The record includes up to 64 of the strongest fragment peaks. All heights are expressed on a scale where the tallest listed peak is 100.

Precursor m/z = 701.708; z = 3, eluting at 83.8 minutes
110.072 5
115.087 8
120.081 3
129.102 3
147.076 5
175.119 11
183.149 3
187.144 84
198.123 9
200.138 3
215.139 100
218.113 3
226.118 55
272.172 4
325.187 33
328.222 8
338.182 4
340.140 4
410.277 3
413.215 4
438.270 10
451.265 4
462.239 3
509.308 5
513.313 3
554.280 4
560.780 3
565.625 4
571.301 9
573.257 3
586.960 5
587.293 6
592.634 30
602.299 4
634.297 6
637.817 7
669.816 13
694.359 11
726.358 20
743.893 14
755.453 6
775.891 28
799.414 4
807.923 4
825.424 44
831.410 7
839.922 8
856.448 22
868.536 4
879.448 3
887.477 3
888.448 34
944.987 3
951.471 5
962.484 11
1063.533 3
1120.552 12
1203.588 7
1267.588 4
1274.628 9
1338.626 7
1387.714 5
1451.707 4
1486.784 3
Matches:
* TIIPQVLAM(ox)GTHPNYLYR, probability 99%
PTMs: oxidation on M9 | Formula: C96H151N25O26S | Taxon: Phaffia rhodozyma | Observed mass: 2102.102 Da | Residues whose order the peaks leave open: T1-I2, P13-Y15
Identified fragments:
110.072 5 imm(H)
115.087 8 ?
120.081 3 ?
129.102 3 ?
147.076 5 ?
175.119 11 y(1)
183.149 3 ?
187.144 84 a(2)
198.123 9 internal PQ-CO
200.138 3 ?
215.139 100 b(2)
218.113 3 ?
226.118 55 internal PQ
272.172 4 ?
325.187 33 internal PQV
328.222 8 b(3)
338.182 4 y(2)
340.140 4 ?
410.277 3 ?
413.215 4 y(6)²⁺
438.270 10 internal IPQV
451.265 4 y(3)
462.239 3 ?
509.308 5 internal PQVLA
513.313 3 ?
554.280 4 ?
560.780 3 y(9)²⁺
565.625 4 ?
571.301 9 ?
573.257 3 ?
586.960 5 ?
587.293 6 ?
592.634 30 y(15)³⁺
602.299 4 y(10)-CH4SO²⁺
634.297 6 y(10)²⁺
637.817 7 y(11)-CH4SO²⁺
669.816 13 y(11)²⁺
694.359 11 y(12)-CH4SO²⁺
726.358 20 y(12)²⁺
743.893 14 y(13)-CH4SO²⁺
755.453 6 ?
775.891 28 y(13)²⁺
799.414 4 ?
807.923 4 y(14)-CH4SO²⁺
825.424 44 y(6)
831.410 7 y(14)-NH3²⁺
839.922 8 y(14)²⁺
856.448 22 y(15)-CH4SO²⁺
868.536 4 ?
879.448 3 y(15)-H2O²⁺
887.477 3 ?
888.448 34 y(15)²⁺
944.987 3 y(16)²⁺
951.471 5 ?
962.484 11 y(7)
1063.533 3 y(8)
1120.552 12 y(9)
1203.588 7 y(10)-CH4SO
1267.588 4 y(10)
1274.628 9 y(11)-CH4SO
1338.626 7 y(11)
1387.714 5 y(12)-CH4SO
1451.707 4 y(12)
1486.784 3 y(13)-CH4SO

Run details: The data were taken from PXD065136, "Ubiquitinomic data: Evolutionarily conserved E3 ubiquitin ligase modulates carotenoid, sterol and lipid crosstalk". The sample comes from Phaffia rhodozyma. The sample: strain: CBS 6938; material: cells; time: 12 h culture; extract: K-ε-GG ubiquitin remnant peptide enrichment. Digestion: trypsin. How were the spectra acquired? On Q Exactive HF-X, using HCD.